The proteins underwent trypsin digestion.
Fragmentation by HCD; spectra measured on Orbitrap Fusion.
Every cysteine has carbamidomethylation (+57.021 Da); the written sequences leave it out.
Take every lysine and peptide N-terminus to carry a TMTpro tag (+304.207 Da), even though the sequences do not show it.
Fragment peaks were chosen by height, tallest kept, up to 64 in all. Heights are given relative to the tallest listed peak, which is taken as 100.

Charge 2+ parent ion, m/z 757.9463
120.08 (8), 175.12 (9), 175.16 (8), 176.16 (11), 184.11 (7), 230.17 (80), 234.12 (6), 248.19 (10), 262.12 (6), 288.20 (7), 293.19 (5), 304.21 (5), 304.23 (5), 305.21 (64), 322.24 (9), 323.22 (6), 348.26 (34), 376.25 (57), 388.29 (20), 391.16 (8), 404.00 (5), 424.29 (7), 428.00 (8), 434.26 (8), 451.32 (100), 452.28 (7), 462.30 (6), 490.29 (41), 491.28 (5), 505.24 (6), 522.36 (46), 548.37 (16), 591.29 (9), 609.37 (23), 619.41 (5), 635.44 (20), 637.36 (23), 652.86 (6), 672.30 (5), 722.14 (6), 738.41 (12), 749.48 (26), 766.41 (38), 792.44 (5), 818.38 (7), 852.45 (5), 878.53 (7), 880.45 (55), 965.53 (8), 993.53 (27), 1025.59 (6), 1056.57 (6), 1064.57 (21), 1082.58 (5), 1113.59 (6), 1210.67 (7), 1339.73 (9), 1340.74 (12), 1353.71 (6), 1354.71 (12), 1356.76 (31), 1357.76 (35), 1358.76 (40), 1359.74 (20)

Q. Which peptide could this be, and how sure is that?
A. ANFENLAK
Conf.: 0.99
Other possibilities: nothing close

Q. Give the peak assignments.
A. F immonium at 120.08; int(NF-CO) at 234.12; int(NF) at 262.12; intact tag at 305.21; a1 at 348.26; b1 at 376.25; int(NFE) at 391.16; y1 at 451.32; a2 at 462.30; b2 at 490.29; y2 at 522.36; a3 at 609.37; y3 at 635.44; b3 at 637.36; a4 at 738.41; y4 at 749.48; b4 at 766.41; a5 at 852.45; y5 at 878.53; b5 at 880.45; a6 at 965.53; b6 at 993.53; y6 at 1025.59; b7 at 1064.57

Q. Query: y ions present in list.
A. y1, y2, y3, y4, y5 and y6.